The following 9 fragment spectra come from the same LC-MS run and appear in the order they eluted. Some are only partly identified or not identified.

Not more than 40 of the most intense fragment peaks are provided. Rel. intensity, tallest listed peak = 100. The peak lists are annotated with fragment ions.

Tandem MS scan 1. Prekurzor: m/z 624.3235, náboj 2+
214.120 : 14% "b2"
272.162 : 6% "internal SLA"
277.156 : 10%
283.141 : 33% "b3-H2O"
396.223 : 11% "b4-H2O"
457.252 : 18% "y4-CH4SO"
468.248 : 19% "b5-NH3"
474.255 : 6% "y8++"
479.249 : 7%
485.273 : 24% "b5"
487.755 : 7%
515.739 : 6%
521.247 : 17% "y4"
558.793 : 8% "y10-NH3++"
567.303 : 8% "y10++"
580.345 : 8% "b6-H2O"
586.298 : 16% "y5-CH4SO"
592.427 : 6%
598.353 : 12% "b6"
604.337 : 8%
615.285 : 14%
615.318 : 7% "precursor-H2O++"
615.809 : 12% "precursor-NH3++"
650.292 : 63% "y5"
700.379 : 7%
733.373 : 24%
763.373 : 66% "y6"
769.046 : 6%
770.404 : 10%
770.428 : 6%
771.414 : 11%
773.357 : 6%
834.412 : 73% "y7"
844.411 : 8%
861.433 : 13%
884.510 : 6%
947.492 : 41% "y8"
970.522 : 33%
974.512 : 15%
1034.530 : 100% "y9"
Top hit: NVSLAIEM[Oxidation]AQR
Chance of being right: 0.99
Monoisotopic mass: 1246.6340 Da
Source protein: Translocation protein SEC72 (SEC72, P39742)
Taxon: Saccharomyces cerevisiae

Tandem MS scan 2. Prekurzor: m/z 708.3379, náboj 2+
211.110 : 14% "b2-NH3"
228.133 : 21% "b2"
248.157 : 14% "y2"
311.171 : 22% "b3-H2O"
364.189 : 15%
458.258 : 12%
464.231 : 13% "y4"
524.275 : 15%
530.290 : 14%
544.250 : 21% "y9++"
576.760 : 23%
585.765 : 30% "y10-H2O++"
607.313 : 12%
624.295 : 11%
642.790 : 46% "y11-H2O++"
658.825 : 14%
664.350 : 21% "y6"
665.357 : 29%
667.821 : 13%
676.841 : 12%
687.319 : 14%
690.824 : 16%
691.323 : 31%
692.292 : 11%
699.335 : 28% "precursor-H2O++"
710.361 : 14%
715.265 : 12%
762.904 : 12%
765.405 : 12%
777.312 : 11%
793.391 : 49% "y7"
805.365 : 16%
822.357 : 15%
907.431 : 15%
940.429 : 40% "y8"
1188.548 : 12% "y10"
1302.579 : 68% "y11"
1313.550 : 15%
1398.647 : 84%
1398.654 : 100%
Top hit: LNTFM[Oxidation]ESITDTK
Chance of being right: 0.99
Monoisotopic mass: 1414.6650 Da
Source protein: Nucleoporin NUP133 (NUP133, P36161)
Taxon: Saccharomyces cerevisiae

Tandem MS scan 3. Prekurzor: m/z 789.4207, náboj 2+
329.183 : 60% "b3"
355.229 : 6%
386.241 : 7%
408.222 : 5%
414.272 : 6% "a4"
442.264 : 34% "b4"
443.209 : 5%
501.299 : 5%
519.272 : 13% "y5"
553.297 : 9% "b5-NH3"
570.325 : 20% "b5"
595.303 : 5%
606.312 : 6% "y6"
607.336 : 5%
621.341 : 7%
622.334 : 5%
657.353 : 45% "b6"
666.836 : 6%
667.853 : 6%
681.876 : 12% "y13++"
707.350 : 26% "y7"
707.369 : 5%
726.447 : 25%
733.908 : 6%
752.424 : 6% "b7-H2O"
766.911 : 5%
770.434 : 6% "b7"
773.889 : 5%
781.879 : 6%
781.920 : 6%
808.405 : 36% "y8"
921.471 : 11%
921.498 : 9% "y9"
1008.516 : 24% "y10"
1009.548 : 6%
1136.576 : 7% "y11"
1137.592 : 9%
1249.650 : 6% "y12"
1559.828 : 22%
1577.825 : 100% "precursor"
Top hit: SQLLQSITTSGSDLK
Chance of being right: 0.99
Monoisotopic mass: 1576.8308 Da
Source protein: Vacuolar protein sorting-associated protein 3 (VPS3, P23643)
Taxon: Saccharomyces cerevisiae

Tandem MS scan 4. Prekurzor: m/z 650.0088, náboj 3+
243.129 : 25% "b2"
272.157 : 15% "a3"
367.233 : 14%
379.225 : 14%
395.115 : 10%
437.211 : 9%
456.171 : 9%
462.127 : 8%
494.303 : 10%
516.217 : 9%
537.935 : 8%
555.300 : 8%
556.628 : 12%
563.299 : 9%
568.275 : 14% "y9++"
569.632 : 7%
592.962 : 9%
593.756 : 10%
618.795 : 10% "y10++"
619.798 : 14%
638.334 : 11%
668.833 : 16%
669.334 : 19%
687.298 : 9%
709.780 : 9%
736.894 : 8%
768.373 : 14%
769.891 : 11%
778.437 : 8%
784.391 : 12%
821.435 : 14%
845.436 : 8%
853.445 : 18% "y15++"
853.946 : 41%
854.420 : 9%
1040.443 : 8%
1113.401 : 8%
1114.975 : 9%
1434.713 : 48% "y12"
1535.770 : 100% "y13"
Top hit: ELGLTVVTDEAIEQM[Oxidation]RK
Chance of being right: 0.90
Monoisotopic mass: 1946.9983 Da
Source protein: Adenylosuccinate lyase (ADE13, Q05911)
Taxon: Saccharomyces cerevisiae

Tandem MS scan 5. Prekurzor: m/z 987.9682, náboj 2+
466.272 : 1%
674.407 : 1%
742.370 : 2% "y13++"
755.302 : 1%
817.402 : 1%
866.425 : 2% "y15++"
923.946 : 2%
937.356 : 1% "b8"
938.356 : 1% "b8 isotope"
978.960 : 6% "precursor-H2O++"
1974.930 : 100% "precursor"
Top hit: ENTFTDNDPHNFLGVVR
Chance of being right: 0.60

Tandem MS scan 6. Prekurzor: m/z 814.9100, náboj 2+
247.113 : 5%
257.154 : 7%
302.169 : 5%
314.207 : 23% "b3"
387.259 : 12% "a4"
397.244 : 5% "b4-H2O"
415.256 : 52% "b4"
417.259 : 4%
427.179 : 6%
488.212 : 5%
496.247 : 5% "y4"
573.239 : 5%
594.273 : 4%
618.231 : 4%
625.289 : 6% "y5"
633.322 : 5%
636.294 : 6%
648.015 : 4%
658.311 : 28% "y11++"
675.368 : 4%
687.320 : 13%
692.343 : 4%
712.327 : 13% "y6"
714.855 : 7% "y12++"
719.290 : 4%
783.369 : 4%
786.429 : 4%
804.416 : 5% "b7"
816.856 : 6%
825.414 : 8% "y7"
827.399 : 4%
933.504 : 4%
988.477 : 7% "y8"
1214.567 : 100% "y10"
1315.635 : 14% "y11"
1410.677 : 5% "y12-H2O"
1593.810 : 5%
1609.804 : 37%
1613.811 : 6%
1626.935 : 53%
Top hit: SLLTPEYISETYGR
Chance of being right: 0.99
Monoisotopic mass: 1627.8094 Da
Source protein: Nucleoporin NUP133 (NUP133, P36161)
Taxon: Saccharomyces cerevisiae

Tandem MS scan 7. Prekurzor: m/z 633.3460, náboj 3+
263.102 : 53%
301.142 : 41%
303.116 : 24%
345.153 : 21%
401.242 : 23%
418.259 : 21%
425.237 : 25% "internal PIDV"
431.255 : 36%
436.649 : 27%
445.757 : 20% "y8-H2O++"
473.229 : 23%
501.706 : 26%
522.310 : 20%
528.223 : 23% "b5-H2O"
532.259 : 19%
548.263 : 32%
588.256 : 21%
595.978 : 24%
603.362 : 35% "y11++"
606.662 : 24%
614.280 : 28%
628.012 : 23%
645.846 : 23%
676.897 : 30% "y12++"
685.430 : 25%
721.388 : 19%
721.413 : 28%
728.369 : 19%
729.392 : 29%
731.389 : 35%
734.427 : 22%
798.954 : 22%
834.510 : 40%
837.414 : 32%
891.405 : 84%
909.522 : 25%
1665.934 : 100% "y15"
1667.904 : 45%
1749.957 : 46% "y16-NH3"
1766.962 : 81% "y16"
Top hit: MTAQNFAIIHSPIDVLK
Chance of being right: 0.90
Monoisotopic mass: 1897.0132 Da
Source protein: Putative Xaa-Pro aminopeptidase FRA1 (FRA1, Q07825)
Taxon: Saccharomyces cerevisiae

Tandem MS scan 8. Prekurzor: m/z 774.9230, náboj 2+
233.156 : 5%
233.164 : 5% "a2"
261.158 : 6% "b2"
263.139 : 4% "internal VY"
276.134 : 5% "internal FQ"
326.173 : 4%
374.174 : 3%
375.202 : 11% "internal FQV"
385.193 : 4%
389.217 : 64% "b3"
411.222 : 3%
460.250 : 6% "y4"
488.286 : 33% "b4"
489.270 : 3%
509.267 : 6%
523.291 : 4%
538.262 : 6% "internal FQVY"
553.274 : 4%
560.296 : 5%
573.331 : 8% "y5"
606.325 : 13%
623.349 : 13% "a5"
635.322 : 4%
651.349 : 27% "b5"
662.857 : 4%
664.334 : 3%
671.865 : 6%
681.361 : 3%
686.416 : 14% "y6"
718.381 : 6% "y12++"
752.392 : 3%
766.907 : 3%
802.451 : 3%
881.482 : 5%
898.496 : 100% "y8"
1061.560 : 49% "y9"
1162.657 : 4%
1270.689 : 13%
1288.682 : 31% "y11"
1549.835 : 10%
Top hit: LFQVYPDLLQNAK
Chance of being right: 0.99
Monoisotopic mass: 1547.8348 Da
Source protein: Vacuolar morphogenesis protein 6 (VAM6, Q07468)
Taxon: Saccharomyces cerevisiae

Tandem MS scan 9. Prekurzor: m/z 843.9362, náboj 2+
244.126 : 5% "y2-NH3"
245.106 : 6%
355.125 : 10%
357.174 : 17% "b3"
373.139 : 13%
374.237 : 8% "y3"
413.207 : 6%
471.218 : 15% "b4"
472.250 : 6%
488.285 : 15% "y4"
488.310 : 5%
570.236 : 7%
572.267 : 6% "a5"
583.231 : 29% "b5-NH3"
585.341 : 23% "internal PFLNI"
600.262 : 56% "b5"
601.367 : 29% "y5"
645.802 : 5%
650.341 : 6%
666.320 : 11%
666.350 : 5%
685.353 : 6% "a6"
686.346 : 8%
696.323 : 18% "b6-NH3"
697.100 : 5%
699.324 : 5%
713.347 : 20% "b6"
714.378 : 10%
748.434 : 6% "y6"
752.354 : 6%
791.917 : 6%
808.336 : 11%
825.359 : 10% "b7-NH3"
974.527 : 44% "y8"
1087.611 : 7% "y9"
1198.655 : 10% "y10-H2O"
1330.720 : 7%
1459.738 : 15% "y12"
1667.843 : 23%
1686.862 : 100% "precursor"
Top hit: NLENEIEPFLNINK
Chance of being right: 0.99
Monoisotopic mass: 1685.8625 Da
Source protein: Triacylglycerol lipase 3 (TGL3, P40308)
Taxon: Saccharomyces cerevisiae

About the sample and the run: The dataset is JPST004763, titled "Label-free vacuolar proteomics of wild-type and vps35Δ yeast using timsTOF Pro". Species: Saccharomyces cerevisiae. Conditions of this sample: strain: BY4741; material: isolated vacuoles; genotype: wild type; time: stationary phase. The proteins underwent trypsin digestion. Instrument: timsTOF Pro.